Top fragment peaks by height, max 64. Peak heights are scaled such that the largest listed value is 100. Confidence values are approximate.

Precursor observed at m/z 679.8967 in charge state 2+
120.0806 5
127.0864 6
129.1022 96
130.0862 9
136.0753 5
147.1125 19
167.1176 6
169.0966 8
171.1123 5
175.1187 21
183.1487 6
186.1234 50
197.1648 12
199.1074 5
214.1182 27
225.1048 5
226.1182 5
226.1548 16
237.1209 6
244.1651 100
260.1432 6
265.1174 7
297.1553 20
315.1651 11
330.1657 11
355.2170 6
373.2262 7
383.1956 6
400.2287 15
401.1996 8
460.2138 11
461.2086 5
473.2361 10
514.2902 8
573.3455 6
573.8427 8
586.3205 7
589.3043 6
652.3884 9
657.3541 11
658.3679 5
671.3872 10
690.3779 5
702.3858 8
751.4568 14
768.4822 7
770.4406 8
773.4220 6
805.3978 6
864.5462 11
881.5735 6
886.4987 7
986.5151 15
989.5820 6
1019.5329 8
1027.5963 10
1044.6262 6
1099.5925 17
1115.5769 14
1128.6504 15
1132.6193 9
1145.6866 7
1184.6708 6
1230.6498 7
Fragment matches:
- immonium Y, 136.0753
- y1, 175.1187
- a2, 186.1234
- b2, 214.1182
- b3-H2O, 297.1553
- b3, 315.1651
- y3, 400.2287
- b4-H2O, 460.2138
- b4-NH3, 461.2086
- y9++, 573.3455
- y9++ 13C, 573.8427
- y5-NH3, 652.3884
- parent-NH3++, 671.3872
- b6, 690.3779
- y6-NH3, 751.4568
- y6, 768.4822
- y7-NH3, 864.5462
- y7, 881.5735
- y8-NH3, 1027.5963
- y8, 1044.6262
- y9-NH3, 1128.6504
- y9, 1145.6866
- b10, 1184.6708
Proposed peptides:
- NVTYIVIRPQR, probability 99%
Theoretical neutral mass: 1357.7830 Da; Error: -3.1 ppm; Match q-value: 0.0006; Observed mass: 1357.779 Da; Order not fixed by the main ion series: N1-V2, I7-R8, P9-Q10

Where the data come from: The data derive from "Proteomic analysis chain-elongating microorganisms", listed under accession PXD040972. Experimental condition: organism: Clostridium kluyveri-dominated enrichment culture; material: cell pellet; medium: mineral medium. The peptides result from digestion with trypsin. Instrument = Q Exactive; fragmentation = HCD.